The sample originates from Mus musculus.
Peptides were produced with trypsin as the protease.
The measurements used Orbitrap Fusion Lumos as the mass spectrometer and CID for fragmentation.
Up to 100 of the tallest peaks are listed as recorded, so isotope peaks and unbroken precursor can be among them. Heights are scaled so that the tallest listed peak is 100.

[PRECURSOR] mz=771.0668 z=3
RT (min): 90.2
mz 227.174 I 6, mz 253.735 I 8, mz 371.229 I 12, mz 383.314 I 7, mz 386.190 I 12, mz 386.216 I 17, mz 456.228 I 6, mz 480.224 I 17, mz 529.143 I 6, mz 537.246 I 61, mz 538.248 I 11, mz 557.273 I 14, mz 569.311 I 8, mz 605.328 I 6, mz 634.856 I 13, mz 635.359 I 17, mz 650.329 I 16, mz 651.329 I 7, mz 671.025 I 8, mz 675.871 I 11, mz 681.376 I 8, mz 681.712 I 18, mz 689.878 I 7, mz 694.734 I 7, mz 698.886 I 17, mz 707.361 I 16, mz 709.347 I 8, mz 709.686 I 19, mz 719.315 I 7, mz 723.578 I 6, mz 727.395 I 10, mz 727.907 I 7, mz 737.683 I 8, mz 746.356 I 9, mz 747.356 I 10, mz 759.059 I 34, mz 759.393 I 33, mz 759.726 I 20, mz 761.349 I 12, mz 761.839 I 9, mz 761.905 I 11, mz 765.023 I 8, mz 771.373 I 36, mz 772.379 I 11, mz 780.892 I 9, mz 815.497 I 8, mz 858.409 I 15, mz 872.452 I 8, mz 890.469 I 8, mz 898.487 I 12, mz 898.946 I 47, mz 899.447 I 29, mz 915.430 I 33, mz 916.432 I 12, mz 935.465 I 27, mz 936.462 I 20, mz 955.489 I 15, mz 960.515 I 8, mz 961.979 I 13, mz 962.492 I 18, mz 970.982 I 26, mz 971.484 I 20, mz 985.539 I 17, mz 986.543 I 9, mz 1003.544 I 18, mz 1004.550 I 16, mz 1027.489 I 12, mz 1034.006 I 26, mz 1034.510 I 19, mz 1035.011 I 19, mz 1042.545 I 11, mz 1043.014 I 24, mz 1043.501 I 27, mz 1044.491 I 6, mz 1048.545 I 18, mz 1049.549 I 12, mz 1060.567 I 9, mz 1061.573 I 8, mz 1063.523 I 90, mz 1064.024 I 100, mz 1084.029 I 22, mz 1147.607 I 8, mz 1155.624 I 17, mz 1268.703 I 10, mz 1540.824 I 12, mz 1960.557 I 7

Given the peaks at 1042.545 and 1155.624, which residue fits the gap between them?
Spacing 113.079 -> leucine or isoleucine (L/I), residue mass 113.084.

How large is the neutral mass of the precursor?
The neutral mass is 2310.179 Da, from (m/z − 1.00728) × 3.

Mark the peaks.
386.216 y3+ +PNR, 386.190 y7++, 858.409 y8+ +S, 915.430 y9+ +G, 1043.501 y10+ +Q, 707.361 y14++, 780.892 y15++ +F, 970.982 y18++ +PPW, 1043.014 y20++ +GS, 227.174 b2+ +LI, 371.229 b4+ +GS, 898.487 b8+, 1042.545 b10+ +GS, 1155.624 b11+ +L, 1268.703 b12+ +I, 1540.824 b15+ +QGS, 456.228 y4-NH3+, 961.979 y18-H2O++, 1034.006 y20-H2O++, 916.432 y9+ M+1, 971.484 y18++ M+1, 1034.510 y20-H2O++ M+1, 1035.011 y20-H2O++ M+2

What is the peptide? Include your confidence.
1. LIGSPPWFGSLIQGSPNSSPNR (confidence 0.99)